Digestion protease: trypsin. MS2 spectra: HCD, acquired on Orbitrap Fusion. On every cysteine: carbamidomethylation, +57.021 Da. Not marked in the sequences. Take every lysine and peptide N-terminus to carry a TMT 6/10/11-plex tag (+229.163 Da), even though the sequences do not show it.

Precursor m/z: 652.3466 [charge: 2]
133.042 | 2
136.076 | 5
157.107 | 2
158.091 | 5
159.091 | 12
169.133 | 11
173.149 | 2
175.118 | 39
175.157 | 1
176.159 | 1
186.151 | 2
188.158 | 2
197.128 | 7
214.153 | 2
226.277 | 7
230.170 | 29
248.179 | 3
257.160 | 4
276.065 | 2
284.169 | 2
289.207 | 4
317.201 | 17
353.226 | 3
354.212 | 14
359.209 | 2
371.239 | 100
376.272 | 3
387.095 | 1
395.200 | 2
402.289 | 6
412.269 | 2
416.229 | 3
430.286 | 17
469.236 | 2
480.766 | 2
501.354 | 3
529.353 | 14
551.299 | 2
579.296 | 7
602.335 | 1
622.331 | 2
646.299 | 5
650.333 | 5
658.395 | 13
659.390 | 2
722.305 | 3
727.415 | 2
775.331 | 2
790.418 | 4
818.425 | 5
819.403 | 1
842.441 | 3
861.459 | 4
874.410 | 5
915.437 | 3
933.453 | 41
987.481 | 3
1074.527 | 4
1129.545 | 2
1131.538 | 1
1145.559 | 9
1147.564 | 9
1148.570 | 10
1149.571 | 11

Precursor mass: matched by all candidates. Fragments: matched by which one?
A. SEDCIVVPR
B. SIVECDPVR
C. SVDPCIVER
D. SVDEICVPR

B = SIVECDPVR.

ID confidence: near certain
Interpreted peaks: 175.118: y1, 371.239: y3, 646.299: y5, 775.331: y6, 874.410: y7, 987.481: y8, 317.201: b1, 430.286: b2, 529.353: b3, 658.395: b4, 818.425: b5, 933.453: b6, 157.107: y1-18, 158.091: y1-17, 257.160: y2-17, 353.226: y3-18, 354.212: y3-17, 469.236: y4-17, 915.437: b6-18, 289.207: a1, 402.289: a2, 501.354: a3, 169.133: internal-PV-28, 197.128: internal-PV, 276.065: internal-CD, 133.042: imm. C(cam), 230.170: whole tag